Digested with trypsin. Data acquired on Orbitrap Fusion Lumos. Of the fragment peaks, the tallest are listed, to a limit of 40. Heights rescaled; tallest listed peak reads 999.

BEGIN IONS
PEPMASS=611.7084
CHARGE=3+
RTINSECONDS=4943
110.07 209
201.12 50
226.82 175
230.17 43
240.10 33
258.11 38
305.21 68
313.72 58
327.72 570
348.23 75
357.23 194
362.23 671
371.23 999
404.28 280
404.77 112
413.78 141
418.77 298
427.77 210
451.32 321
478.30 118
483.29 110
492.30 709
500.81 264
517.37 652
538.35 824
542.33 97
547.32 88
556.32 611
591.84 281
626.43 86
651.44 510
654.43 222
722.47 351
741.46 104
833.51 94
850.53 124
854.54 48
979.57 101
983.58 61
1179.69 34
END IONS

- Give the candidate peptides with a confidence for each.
  (tmtpro)-VLHSLEQALSK(tmtpro) - secure, 99%

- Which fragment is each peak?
  371.23 b4^2+, 538.35 y2, 492.30 b6^2+, 362.23 b4-H2O^2+, 517.37 b2, 556.32 b7^2+, 327.72 b3^2+, 651.44 y3, 722.47 y4, 451.32 y1, 418.77 b5-H2O^2+, 591.84 b8^2+, 404.28 b1, 654.43 b3, 427.77 b5^2+, 110.07 imm H, 850.53 y5, 483.29 b6-H2O^2+, 741.46 b4, 979.57 y6, 833.51 y5-NH3, 547.32 b7-H2O^2+, 626.43 a3, 305.21 cleaved tag, 983.58 b6, 201.12 int SL, 854.54 b5, 258.11 int EQ, 1179.69 y8, 240.10 int EQ-H2O

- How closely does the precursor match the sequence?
  The mass error is +0.9 ppm, as the calculated m/z is 611.7078.

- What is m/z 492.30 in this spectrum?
  m/z 492.30 is identified as b6^2+, representing the first 6 residues (VLHSLE), charge 2+.